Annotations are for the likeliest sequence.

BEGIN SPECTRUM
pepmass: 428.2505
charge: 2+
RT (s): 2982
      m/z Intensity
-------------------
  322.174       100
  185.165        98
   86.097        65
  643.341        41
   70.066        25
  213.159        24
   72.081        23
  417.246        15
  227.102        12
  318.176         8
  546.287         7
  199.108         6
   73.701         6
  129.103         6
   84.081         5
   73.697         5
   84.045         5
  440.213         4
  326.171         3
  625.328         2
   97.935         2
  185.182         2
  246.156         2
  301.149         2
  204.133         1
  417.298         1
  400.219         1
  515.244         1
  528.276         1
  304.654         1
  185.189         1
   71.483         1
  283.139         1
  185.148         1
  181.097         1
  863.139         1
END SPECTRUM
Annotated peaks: {"y2 +GK": 204.13, "y3 +N": 318.18, "y4 +V": 417.25, "y5 +E": 546.29, "y6 +P": 643.34, "y6^2+": 322.17, "b2 +VI": 213.16, "y1-H2O": 129.10, "y3-NH3": 301.15, "y4-NH3": 400.22, "y5-H2O": 528.28, "y6-H2O": 625.33, "a2": 185.17, "internal PE-CO": 199.11, "internal PE": 227.10, "internal PEV": 326.17, "internal PEVN": 440.21, "Imm-P": 70.07, "Imm-V": 72.08, "Imm-E-H2O": 84.05, "Imm-K-NH3": 84.08, "Imm-L/I": 86.10}
Assignment: VIPEVNGK, probability 0.99
Chemical formula: C38H66N10O12
Precursor error: +0.3 ppm
Intensity explained: 94%
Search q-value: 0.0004
Source protein: Glyceraldehyde-3-phosphate dehydrogenase (NEMVEDRAFT_v1g243086, A7S5Y2)
Species: Nematostella vectensis

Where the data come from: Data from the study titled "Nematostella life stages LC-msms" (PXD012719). Sample source (organism): Nematostella vectensis. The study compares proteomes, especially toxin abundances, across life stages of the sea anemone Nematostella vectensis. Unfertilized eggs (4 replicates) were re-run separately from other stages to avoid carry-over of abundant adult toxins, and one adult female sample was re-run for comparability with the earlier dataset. The peptides come from proteins digested with trypsin. How were the spectra acquired? On Q Exactive, using HCD.